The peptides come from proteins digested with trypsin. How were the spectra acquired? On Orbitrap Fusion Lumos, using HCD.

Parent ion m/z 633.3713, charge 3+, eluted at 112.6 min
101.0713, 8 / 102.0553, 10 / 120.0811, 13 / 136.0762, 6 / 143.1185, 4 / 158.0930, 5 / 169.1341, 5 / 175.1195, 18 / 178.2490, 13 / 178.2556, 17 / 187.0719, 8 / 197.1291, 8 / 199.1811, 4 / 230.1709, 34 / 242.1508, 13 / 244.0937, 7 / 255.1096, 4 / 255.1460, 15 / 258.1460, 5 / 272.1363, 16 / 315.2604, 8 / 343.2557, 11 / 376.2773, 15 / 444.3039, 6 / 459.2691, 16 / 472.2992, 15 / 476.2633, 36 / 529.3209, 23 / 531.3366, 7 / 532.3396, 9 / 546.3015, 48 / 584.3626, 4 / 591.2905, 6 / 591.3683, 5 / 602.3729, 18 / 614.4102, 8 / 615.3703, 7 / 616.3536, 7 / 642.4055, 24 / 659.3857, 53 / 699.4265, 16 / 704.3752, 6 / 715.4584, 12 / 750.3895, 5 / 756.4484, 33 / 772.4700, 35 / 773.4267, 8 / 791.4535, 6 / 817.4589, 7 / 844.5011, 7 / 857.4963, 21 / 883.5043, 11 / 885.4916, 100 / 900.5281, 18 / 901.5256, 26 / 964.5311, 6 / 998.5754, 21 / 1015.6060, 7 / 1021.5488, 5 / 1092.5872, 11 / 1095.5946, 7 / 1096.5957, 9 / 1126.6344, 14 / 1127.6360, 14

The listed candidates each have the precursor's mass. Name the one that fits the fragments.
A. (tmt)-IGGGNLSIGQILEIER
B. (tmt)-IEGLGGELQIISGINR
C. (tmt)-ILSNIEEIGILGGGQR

B, which is (tmt)-IEGLGGELQIISGINR. b and y ions with a match: 6 for A, 15 for B and 2 for C.

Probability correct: 0.99
Fragment assignments:
101.0713  Q immonium
102.0553  E immonium
158.0930  y1-NH3
175.1195  y1
187.0719  internal EG
230.1709  cleaved tag
242.1508  internal LQ
244.0937  internal GGE
258.1460  internal ISG
272.1363  y2-NH3
315.2604  a1
343.2557  b1
444.3039  a2
459.2691  y4
472.2992  b2
529.3209  b3
546.3015  y5
614.4102  a4
642.4055  b4
659.3857  y6
699.4265  b5
756.4484  b6
772.4700  y7
857.4963  a7
883.5043  y8-NH3
885.4916  b7
900.5281  y8
998.5754  b8
1126.6344  b9
1127.6360  b9 M+1